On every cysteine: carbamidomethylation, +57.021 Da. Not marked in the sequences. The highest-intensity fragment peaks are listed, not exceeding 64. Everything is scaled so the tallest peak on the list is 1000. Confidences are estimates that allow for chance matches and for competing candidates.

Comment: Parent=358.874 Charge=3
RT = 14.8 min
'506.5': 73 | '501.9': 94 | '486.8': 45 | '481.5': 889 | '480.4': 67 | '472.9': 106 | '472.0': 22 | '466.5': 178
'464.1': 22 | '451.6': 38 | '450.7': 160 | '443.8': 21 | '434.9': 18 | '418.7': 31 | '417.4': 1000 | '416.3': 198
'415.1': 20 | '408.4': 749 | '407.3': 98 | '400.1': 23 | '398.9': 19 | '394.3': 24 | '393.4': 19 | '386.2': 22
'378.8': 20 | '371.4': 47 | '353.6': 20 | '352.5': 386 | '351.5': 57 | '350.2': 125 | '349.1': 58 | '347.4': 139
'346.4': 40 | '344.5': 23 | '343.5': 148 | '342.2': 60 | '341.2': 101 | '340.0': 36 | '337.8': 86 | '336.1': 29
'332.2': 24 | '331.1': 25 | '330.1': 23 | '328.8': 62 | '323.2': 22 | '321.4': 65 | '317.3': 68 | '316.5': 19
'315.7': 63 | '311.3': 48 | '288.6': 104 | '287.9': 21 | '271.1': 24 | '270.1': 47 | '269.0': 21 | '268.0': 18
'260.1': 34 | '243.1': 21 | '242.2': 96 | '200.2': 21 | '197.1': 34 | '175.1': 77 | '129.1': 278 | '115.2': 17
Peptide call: LKEAGCKLR
Match confidence: 99%
Monoisotopic mass: 1073.6015 Da
Bond coverage: 6 of 8
Source protein: C->U-editing enzyme APOBEC-2 (Apobec2, Q9WV35)
Residues: 169-177
Species: Mus musculus
Residues whose order the peaks leave open: A4-G5, K7-L8
Matched peaks: {"y1+": 175.1, "b2+": 242.2, "y4++": 288.6, "y6++": 352.5, "b3+": 371.4, "y7-H2O++": 408.4, "y3+": 416.3, "y7++": 417.4, "b8++": 450.7, "y8++": 481.5}

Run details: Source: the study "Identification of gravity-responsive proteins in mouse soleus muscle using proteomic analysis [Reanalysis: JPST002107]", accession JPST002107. Sample origin: Mus musculus. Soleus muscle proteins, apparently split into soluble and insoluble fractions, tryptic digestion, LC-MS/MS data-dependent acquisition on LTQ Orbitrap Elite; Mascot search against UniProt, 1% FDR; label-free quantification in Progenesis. Recorded for this sample: strain: C57BL/6J; material: soleus muscle; treatment: hindlimb unloading. Proteins were digested with trypsin. Analysis was carried out on LTQ Orbitrap Elite. Expect fragment mass errors of up to 0.5 m/z.